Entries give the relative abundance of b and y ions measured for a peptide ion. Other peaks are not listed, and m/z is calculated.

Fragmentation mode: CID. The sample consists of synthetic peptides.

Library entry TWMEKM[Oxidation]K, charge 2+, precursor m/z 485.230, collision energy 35
147.113,30 y1
276.147,50 y4^2
288.134,470 b2
294.148,60 y2
341.667,30 y5^2
412.177,80 b6^2
419.175,70 b3
422.243,100 y3
434.706,320 y6^2
548.217,40 b4
551.286,110 y4
676.312,20 b5
682.326,999 y5
823.348,140 b6
868.406,20 y6

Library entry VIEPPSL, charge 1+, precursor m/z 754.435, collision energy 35
316.187,130 y3
413.239,999 y4
439.255,20 b4
542.282,120 y5
623.340,70 b6

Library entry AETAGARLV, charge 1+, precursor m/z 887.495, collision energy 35
387.271,20 y3
430.193,10 b5
458.309,10 y4
501.230,30 b6
515.330,30 y5
586.367,50 y6
657.331,390 b7
687.415,999 y7
770.416,130 b8

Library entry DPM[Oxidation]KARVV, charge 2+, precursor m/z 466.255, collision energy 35
358.181,10 b6^2
360.122,70 b3
373.256,10 y3
407.716,40 b7^2
408.742,999 y7^2
444.293,30 y4
572.388,30 y5

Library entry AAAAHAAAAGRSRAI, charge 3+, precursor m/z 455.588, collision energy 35
143.081,40 b2
214.119,100 b3
285.156,40 b4
401.238,20 y8^2
422.215,70 b5
436.757,180 y9^2
446.272,20 y4
472.275,569 y10^2
493.252,30 b6
540.805,609 y11^2
564.289,10 b7
576.323,340 y12^2
611.842,999 y13^2
647.360,80 y14^2